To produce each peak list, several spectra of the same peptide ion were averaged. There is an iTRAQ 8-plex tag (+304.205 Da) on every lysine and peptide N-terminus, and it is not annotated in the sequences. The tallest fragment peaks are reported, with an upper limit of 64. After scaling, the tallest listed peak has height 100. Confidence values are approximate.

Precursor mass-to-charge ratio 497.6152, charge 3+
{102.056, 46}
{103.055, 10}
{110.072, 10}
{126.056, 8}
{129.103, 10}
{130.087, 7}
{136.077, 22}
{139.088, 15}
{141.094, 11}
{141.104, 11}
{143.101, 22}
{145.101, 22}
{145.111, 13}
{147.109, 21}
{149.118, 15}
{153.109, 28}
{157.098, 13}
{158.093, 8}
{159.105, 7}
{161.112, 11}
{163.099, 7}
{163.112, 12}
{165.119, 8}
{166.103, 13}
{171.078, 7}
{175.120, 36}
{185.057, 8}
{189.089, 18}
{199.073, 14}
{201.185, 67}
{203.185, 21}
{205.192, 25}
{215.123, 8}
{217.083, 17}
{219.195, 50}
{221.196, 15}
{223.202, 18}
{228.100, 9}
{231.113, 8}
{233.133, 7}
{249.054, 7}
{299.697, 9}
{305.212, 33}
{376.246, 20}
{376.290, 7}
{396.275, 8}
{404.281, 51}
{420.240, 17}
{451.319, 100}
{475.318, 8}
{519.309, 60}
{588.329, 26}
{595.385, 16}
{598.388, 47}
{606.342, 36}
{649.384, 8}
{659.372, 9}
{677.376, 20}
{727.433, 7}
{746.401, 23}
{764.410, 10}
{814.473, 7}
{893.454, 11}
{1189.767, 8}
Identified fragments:
m/z 451.319: y1 +K
m/z 598.388: y2 +F
m/z 299.697: y2^2
m/z 727.433: y3 +E
m/z 404.281: b1 +V
m/z 519.309: b2 +D
m/z 606.342: b3 +S
m/z 677.376: b4 +A
m/z 764.410: b5 +S
m/z 893.454: b6 +E
m/z 588.329: b3-18
m/z 659.372: b4-18
m/z 746.401: b5-18
m/z 376.290: a1
m/z 649.384: a4
m/z 102.056: immonium E
m/z 305.212: whole tag
Peptide: VDSASEFK
Posterior probability: 99%
Modifications: only the fixed ones | Theoretical neutral mass: 1489.8238 Da | Bonds covered: 7 of 7 | Protein match: Alanine--tRNA ligase (alaS, P00957) | Taxon: Escherichia coli | Order taken from the database: none

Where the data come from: This sample is of Escherichia coli origin. The method of fragmentation was HCD.